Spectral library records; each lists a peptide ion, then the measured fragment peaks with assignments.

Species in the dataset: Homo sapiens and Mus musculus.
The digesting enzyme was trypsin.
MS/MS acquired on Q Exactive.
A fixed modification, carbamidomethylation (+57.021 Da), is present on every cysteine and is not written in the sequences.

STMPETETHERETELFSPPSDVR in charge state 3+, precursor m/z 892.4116
189.087	15	b2
195.013	6	?
199.107	6	int PE-CO
199.181	4	?
210.025	15	?
227.103	6	int PE
260.040	57	?
274.186	58	y2
278.051	16	?
302.116	17	b3-H2O
335.678	7	y6 2+
397.170	12	int PPSD
454.048	6	?
471.075	24	?
541.245	9	?
544.061	5	?
573.300	8	y5
585.316	5	?
618.848	5	?
660.368	5	?
661.792	5	?
670.364	26	y6
670.798	6	?
726.836	17	?
757.387	21	y7
780.372	8	?
786.042	20	y20 3+
786.369	39	y20 3+ isotope
817.888	5	?
829.717	8	y21 3+
831.400	6	y14 2+
843.882	9	?
886.412	7	parent-H2O 3+
904.452	14	y8
950.464	12	y16 2+
1014.979	7	y17 2+
1065.502	24	y18 2+
1130.056	6	?
1130.528	9	?
1146.578	6	y10
1165.907	6	?
1170.047	8	y20-NH3 2+
1178.554	100	y20 2+
1202.016	6	?
1244.077	7	y21 2+
2082.920	7	?
2083.967	9	?
Confidence: 0.99

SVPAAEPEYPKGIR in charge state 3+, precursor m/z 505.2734
110.071	16	?
115.021	14	?
116.071	15	?
120.081	13	?
129.102	34	?
130.086	7	?
136.075	22	Imm-Y
137.060	14	?
141.102	21	?
142.032	7	?
143.081	13	?
147.112	11	?
157.133	23	?
159.112	37	a2
160.043	28	?
161.026	22	?
161.091	8	?
167.055	9	?
169.097	21	b2-H2O
175.118	13	y1
176.019	7	?
178.053	100	?
187.107	8	b2
195.013	6	?
196.063	10	?
201.086	7	?
201.123	7	?
210.025	12	?
218.983	8	?
227.101	9	?
229.052	12	?
240.133	14	int PAA
246.079	28	?
278.050	13	?
285.689	14	y5 2+
293.985	7	?
299.060	11	?
301.059	9	?
310.057	10	?
367.219	8	y6 2+
369.177	15	int PAAE
391.202	11	?
417.033	8	?
418.994	19	?
419.992	7	?
443.237	26	y12 3+
471.071	6	?
475.762	12	?
480.268	52	y8 2+
481.179	8	?
496.768	7	?
535.786	13	y9-H2O 2+
554.290	7	?
570.371	19	y5
580.313	9	y10 2+
582.290	6	?
595.268	6	int PAAEPE
615.828	15	y11 2+
705.350	7	?
733.431	11	y6
780.395	6	?
781.395	10	?
825.394	10	?
959.528	32	y8
Confidence: 0.99